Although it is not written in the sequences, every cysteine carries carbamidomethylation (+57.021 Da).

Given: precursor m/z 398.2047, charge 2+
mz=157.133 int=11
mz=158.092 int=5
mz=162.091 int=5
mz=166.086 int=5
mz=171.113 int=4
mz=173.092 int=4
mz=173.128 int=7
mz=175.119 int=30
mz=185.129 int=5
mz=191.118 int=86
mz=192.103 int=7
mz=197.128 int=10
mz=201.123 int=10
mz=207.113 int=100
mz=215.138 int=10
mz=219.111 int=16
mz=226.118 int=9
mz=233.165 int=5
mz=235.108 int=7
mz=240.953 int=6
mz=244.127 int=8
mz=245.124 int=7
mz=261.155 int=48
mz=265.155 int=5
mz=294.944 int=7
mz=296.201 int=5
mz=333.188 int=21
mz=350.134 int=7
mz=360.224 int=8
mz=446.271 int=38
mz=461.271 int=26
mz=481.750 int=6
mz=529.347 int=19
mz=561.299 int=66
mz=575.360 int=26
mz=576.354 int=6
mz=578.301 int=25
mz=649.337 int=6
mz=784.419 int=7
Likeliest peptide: SFDLASR (prob. 0.95)
Modified residues: none
Molecular formula: C34H54N10O12
Monoisotopic mass: 794.3923 Da
Explained intensity: 43%
Bonds covered: 4 of 6
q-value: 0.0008
Protein's organism: Pseudomonas aeruginosa
Order not shown by the fragments: S1-F2, A5-S6
Peaks accounted for: 175.119 y1 | 333.188 y3 | 446.271 y4 | 561.299 y5 | 235.108 b2 | 350.134 b3 | 158.092 y1-NH3 | 245.124 y2-NH3 | 207.113 a2 | 157.133 internal LA-CO | 185.129 internal LA

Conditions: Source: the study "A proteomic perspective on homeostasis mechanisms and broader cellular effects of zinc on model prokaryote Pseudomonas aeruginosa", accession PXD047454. The sample material stems from Pseudomonas aeruginosa PAO1. Recorded for this sample: material: cells; medium: M9 minimal medium; time: 16 h (mid-log phase). Digestion was done with trypsin. Run on Q Exactive.